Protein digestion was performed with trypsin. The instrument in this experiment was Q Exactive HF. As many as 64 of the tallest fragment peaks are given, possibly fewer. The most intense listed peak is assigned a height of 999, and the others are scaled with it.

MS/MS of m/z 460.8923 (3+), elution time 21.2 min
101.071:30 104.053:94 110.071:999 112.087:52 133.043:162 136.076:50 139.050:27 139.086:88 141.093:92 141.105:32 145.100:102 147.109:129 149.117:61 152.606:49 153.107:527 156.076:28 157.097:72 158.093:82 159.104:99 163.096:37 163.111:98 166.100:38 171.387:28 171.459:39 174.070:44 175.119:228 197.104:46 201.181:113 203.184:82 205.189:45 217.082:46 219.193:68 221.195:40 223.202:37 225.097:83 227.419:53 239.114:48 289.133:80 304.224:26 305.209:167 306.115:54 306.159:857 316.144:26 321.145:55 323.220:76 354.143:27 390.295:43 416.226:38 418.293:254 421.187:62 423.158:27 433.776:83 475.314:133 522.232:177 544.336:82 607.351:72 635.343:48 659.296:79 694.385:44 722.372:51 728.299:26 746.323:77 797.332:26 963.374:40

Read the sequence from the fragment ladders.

For the precursor at m/z 460.8923 in charge state 3+, the neutral mass is 1379.655 Da.

Take water plus a proton (19.018) as the start and read the y series from the C-terminus:
y1 175.119: +156.101 = R
y2 306.159: +131.040 = M
y3 421.187: +115.028 = D
y4 522.232: +101.045 = T
y5 659.296: +137.064 = H
y6 746.323: +87.027 = S
y8 963.374: +217.051 = a gap that could be C(+57.02) + G
MH+ exceeds the last y ion by 417.29, corresponding to L/I with the terminal +304.21

b series, read from the N-terminus, beginning at a proton (1.007):
b1 418.293: +417.286 = L/I with the terminal +304.21
b2 475.314: +57.021 = G
b3 635.343: +160.029 = C(+57.02)
b4 722.372: +87.029 = S

Sequence matched: [+304.2054]-IGC[+57.0215]SHTDMR (theoretical mass 1379.659 Da). The ladders do not distinguish L from I.

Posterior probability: 0.99
Interpreted peaks: imm M at 104.053, imm H at 110.071, imm R-NH3 at 112.087, imm C(cam) at 133.043, y1-NH3+ at 158.093, y1+ at 175.119, internal-SH-CO at 197.104, internal-TD at 217.082, internal-SH at 225.097, internal-HT at 239.114, y2-NH3+ at 289.133, whole tag at 305.209, y2+ at 306.159, y5-H2O++ at 321.145, a1+ at 390.295, b1+ at 418.293, y3+ at 421.187, b2+ at 475.314, y4+ at 522.232, a3+ at 607.351, b3+ at 635.343, y5+ at 659.296, a4+ at 694.385, b4+ at 722.372, y6+ at 746.323, y8+ at 963.374